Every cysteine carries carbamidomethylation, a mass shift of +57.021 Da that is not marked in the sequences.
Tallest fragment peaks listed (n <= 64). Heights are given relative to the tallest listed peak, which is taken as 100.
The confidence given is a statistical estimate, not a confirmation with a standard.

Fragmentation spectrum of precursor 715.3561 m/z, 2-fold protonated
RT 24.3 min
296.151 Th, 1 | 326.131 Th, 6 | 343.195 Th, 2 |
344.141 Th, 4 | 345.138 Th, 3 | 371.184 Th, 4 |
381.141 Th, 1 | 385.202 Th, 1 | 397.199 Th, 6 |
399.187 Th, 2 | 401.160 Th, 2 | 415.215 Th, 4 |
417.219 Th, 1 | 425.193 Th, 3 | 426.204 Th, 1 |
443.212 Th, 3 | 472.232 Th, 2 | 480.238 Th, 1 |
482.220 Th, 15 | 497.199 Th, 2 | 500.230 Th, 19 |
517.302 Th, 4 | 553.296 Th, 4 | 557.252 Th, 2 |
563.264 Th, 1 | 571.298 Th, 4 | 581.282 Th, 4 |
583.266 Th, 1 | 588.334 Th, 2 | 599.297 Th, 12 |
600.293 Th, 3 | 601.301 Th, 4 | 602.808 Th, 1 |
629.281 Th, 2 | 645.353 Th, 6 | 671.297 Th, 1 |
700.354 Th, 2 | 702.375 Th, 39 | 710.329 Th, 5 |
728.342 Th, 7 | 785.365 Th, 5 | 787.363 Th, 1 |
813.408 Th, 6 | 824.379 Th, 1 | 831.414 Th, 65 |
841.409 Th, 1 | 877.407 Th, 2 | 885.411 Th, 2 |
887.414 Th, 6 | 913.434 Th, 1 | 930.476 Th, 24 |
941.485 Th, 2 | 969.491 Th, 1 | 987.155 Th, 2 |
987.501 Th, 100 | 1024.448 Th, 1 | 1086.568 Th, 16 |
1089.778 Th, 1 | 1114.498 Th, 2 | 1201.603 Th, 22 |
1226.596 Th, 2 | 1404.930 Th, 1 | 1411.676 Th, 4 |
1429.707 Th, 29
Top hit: EVDVGVEGGAEALGK
Certainty: 0.99
Theoretical neutral mass: 1428.7096 Da; Precursor error: -8.4 ppm; Matched intensity: 85%; Bond coverage: 10 of 14; Source protein: Tyrosine--tRNA ligase (PDIGIT_LOCUS8394, A0A9W4XKI3); Location: 446-460; Organism: Periconia digitata; Neutral mass: 1428.698 Da; Stretches of unproven order: E1-V2, E11-L13, G14-K15
Peak assignments: 517.302 y5 | 588.334 y6 | 645.353 y7 | 702.375 y8 | 831.414 y9 | 930.476 y10 | 987.501 y11 | 1086.568 y12 | 1201.603 y13 | 601.301 y13++ | 344.141 b3 | 443.212 b4 | 500.230 b5 | 599.297 b6 | 728.342 b7 | 785.365 b8 | 913.434 b10 | 1226.596 b13 | 571.298 y6-NH3 | 813.408 y9-H2O | 969.491 y11-H2O | 326.131 b3-H2O | 425.193 b4-H2O | 482.220 b5-H2O | 581.282 b6-H2O | 710.329 b7-H2O | 824.379 b9-H2O | 1024.448 b11-H2O | 415.215 a4 | 1429.707 precursor

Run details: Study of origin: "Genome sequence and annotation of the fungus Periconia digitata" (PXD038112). The sample was sourced from Periconia digitata. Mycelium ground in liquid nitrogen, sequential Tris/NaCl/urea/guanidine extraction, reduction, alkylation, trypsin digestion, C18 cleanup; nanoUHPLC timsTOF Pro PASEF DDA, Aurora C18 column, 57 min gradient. Recorded for this sample: strain: Y3 (CNCM I-4278); material: mycelium. The proteins had been digested by trypsin. The instrument in this experiment was timsTOF Pro.